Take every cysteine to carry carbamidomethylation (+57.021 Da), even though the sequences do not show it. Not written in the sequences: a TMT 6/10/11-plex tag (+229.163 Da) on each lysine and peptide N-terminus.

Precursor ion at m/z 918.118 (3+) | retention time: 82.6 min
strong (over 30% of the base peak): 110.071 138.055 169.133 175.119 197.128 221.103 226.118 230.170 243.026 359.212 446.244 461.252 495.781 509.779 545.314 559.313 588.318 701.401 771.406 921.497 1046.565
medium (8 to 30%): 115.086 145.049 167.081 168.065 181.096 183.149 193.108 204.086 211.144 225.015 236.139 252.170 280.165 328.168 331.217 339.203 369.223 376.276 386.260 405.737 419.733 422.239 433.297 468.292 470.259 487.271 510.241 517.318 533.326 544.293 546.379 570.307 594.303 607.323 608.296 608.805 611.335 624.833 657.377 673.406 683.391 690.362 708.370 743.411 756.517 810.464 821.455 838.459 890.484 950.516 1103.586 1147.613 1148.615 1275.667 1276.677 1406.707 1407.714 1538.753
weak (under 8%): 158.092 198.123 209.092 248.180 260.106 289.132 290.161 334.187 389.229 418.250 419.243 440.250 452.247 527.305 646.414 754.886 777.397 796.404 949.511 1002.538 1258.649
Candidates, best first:
1. EQTLHT[Phospho]PVMMQTPQLTSTIMR - 0.99
Molecular formula: C111[13C]4H196N30[15N]O38PS3
Monoisotopic mass: 2751.3362 Da
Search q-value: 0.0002
Assignments:
701.401,b4
588.318,b3
110.071,imm(H)
461.252,b6-H3PO4²⁺
1046.565,y9
509.779,b7-H3PO4²⁺
230.170,whole tag
921.497,b6-H3PO4
169.133,internal PV-CO
226.118,internal PQ
359.212,b1
175.119,y1
197.128,internal PV
559.313,b8-H3PO4²⁺
673.406,a4
487.271,b2
838.459,b5
624.833,b9-H3PO4²⁺
570.307,b3-H2O
708.370,y6
331.217,a1
683.391,b4-H2O
821.455,y7
339.203,internal PQL
1148.615,y10 isotope
328.168,internal PVM
608.296,b8²⁺
419.733,b5²⁺
510.241,b6²⁺
1147.613,y10
1276.677,y11 isotope
690.362,y6-H2O
810.464,a5
1275.667,y11
607.323,y5
950.516,y8 isotope
1406.707,y12
260.106,internal MQ
419.243,y3
440.250,internal TPQL
949.511,y8
158.092,y1-NH3
1258.649,y11-NH3
198.123,internal PQ-CO
289.132,y2-NH3

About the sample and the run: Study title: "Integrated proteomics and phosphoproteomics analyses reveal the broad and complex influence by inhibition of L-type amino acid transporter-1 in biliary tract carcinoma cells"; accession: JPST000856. Sample from Homo sapiens. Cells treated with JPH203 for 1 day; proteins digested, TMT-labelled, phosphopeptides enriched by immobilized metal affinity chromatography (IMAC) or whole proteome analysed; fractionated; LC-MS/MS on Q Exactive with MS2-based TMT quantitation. Proteolysis was carried out with trypsin. Acquisition was done on Q Exactive.